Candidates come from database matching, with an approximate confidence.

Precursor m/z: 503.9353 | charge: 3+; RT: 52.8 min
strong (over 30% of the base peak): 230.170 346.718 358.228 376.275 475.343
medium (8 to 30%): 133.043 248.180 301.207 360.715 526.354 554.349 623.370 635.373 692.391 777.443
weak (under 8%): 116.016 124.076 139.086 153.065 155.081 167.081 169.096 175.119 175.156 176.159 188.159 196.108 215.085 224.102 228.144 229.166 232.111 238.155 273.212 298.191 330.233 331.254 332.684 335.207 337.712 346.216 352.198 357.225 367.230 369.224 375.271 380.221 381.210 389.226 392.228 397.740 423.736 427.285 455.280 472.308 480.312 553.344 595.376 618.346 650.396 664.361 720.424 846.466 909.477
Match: (tmt)-AGPVS(ph)PGC(cam)VK(tmt) - confident, 99%
Modifications: a TMT 6/10/11-plex tag on the N-terminus, phosphorylation on S5, carbamidomethylation on C8 and a TMT 6/10/11-plex tag on K10; Monoisotopic mass: 1508.7828 Da; Precursor error: +0.8 ppm; Matched intensity: 61%; Protein's organism: Homo sapiens; Precursor neutral mass: 1508.784 Da
Fragment ions: 133.043 Imm-C(cam), 155.081 GP internal, 230.170 intact tag, 273.212 a1, 301.207 b1, 330.233 a2, 358.228 b2, 376.275 y1, 427.285 a3, 455.280 b3, 475.343 y2, 526.354 a4, 554.349 b4, 618.346 y3-NH3, 623.370 b5-H3PO4, 635.373 y3, 692.391 y4, 720.424 b6-H3PO4, 777.443 b7-H3PO4

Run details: organism=Homo sapiens. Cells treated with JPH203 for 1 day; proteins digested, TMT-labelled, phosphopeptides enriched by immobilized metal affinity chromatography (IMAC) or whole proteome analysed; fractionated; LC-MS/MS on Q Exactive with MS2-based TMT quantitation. Sample conditions: strain: KKU-100; material: biliary tract cancer cells; extract: IMAC phosphopeptide enrichment. The proteins were cleaved with trypsin. Tandem mass spectra were obtained on Q Exactive.